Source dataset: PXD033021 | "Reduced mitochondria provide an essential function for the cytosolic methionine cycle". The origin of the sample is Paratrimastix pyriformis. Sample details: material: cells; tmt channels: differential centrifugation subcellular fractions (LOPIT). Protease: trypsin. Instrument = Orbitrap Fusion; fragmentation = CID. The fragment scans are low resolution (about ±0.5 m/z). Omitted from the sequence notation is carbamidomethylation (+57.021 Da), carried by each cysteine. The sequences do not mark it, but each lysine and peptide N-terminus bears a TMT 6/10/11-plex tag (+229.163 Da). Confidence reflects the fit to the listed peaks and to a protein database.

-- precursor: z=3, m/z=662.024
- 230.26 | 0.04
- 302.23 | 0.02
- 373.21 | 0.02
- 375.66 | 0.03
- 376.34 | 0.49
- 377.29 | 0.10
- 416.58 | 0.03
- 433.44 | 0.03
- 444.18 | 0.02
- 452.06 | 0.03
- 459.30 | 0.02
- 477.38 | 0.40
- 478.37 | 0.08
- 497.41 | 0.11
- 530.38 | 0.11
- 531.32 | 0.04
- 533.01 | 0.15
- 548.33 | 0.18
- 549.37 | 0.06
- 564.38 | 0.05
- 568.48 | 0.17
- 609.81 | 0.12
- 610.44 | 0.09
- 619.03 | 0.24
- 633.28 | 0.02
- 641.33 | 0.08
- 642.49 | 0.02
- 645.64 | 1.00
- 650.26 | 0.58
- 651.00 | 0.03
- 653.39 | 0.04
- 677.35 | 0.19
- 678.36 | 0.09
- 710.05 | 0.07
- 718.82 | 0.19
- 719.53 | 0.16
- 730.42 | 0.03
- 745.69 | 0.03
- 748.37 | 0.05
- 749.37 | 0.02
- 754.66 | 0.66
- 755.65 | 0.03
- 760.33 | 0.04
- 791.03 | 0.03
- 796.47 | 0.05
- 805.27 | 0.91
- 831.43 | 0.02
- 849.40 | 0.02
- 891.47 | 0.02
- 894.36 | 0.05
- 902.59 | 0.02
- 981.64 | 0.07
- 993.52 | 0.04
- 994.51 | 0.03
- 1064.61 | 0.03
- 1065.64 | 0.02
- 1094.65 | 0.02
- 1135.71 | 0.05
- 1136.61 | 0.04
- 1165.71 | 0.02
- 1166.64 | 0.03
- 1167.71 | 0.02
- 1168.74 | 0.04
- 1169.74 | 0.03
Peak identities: y1 +K at 376.34, y2 +T at 477.38, y3 +A at 548.33, y4 +E at 677.35, y5 +A at 748.37, y6 +T at 849.40, b5 at 894.36, b6 +V at 993.52, b6(2+) at 497.41, b7 +A at 1064.61, b7(2+) at 533.01, b8 +A at 1135.71, b8(2+) at 568.48, b9(2+) +T at 619.03, b11(2+) +AE at 718.82, b12(2+) +A at 754.66, b13(2+) +T at 805.27, y2-18 at 459.30, y3-18 at 530.38, y5-18 at 730.42, b9-18(2+) at 609.81, b10-18(2+) at 645.64, a3 at 653.39, y1+i at 377.29, y2+i at 478.37, y3+i at 549.37, y4+i at 678.36, y5+i at 749.37, b6+i at 994.51, b7+i at 1065.64, b8+i at 1136.61
Leading candidate: YCQVNVAATAEATK (99%)
PTMs: only the fixed ones
Chemical formula: C80[13C]8H144N20[15N]2O27S
Intensity explained: 76%
Bond coverage: 9 of 13
From protein: Phosphoserine aminotransferase (PAPYR_1542, A0ABQ8URU9)